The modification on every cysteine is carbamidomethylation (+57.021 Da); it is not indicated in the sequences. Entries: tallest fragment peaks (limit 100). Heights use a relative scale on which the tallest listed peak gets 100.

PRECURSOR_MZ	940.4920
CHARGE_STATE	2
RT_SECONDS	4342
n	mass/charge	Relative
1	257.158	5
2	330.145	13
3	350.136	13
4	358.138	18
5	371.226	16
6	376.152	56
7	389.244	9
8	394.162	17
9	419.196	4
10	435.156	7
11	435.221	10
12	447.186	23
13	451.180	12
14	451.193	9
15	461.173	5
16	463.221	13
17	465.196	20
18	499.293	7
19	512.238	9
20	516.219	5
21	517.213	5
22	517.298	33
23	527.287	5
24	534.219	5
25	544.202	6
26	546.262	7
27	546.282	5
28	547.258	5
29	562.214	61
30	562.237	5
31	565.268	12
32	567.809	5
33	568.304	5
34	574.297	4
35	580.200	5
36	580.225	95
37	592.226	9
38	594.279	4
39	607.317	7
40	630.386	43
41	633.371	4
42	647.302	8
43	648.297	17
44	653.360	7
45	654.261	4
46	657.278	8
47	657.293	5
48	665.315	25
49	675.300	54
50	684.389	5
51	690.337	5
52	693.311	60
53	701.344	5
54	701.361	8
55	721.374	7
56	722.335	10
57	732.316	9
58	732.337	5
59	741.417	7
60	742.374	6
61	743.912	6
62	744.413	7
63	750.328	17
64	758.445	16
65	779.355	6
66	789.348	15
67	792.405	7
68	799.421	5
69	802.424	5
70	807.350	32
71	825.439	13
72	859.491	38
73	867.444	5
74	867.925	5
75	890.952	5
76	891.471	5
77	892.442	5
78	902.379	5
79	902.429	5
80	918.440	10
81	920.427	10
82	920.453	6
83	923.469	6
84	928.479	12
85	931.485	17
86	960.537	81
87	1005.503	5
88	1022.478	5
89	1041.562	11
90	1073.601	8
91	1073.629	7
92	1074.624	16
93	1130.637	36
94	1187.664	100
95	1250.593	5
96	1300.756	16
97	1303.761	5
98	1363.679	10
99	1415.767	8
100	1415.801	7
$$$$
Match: ETYADIGGLTTQIQEIK, probability 99%
PTMs: none
Molecular formula: C82H134N20O30
Calculated monoisotopic mass: 1878.9575 Da
Precursor mass error: +6.4 ppm
Matched intensity: 72%
Cleavages seen: 13 of 16
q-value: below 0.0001
Residues whose order the peaks leave open: E1-T2, E15-K17
Labelled peaks: 389.244 = y3; 517.298 = y4; 630.386 = y5; 758.445 = y6; 859.491 = y7; 960.537 = y8; 1073.629 = y9; 1130.637 = y10; 1187.664 = y11; 1300.756 = y12; 1415.767 = y13; 743.912 = y14++; 825.439 = y15++; 394.162 = b3; 465.196 = b4; 580.225 = b5; 693.311 = b6; 750.328 = b7; 807.350 = b8; 920.427 = b9; 1250.593 = b12; 1363.679 = b13; 371.226 = y3-H2O; 499.293 = y4-H2O; 741.417 = y6-NH3; 867.444 = y16-NH3++; 376.152 = b3-H2O; 447.186 = b4-H2O; 562.214 = b5-H2O; 675.300 = b6-H2O; 732.316 = b7-H2O; 789.348 = b8-H2O; 902.429 = b9-H2O; 665.315 = a6; 722.335 = a7; 779.355 = a8; 892.442 = a9; 931.485 = prec-H2O++; 350.136 = internal YAD; 451.180 = internal TYAD; 463.221 = internal YADI; 744.413 = y14++ 13C

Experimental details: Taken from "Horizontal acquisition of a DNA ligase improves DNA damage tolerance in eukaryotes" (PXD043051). The biological source of the sample is Adineta vaga. Sample details: material: whole animal soluble protein extract. Digestion protease: trypsin. The mass spectrometer was timsTOF Pro.